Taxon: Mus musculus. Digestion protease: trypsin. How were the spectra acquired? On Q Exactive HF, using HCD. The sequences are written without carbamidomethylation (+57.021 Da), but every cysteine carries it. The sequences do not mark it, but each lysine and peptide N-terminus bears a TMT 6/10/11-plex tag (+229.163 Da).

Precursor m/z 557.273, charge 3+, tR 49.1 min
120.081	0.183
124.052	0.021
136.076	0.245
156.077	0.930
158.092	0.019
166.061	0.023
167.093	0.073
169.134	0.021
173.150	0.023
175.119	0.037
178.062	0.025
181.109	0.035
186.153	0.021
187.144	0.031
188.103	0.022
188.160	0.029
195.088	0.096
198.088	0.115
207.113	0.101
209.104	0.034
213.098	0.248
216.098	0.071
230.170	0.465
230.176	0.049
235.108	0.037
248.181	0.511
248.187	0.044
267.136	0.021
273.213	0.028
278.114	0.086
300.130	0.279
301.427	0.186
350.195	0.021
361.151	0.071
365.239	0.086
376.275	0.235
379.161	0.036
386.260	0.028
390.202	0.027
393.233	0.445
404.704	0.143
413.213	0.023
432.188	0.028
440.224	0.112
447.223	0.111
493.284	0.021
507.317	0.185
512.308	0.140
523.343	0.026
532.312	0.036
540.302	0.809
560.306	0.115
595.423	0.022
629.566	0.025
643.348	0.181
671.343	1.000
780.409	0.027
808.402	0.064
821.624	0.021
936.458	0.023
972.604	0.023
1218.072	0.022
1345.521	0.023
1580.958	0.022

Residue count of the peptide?
A total of 12 residues.

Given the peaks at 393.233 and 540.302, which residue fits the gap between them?
A gap of 147.069 fits phenylalanine (F), residue mass 147.068.

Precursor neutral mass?
That works out to 1668.797 Da: (m/z − 1.00728) × 3.

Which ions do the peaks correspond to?
F immonium = 120.081; Y immonium = 136.076; y1 = 156.077; int HA-28 = 181.109; int NT-28 = 188.103; y2-18 = 195.088; int NT-18 = 198.088; y4^2 = 207.113; int HA = 209.104; y2 = 213.098; int NT = 216.098; tag ion = 230.170; int AY = 235.108; int YN = 278.114; y3 = 300.130; int YNT-18 = 361.151; a1 = 365.239; int YNT = 379.161; b1 = 393.233; b4^2 = 404.704; y4 = 413.213; b5^2 = 440.224; a2 = 512.308; b2 = 540.302; a3 = 643.348; b3 = 671.343; a4 = 780.409; b4 = 808.402

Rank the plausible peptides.
YFMHAYNTISGH
Posterior probability: 99%

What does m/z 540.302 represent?
At m/z 540.302 the ion is b2, which denotes the first 2 residues (YF), charge 1+.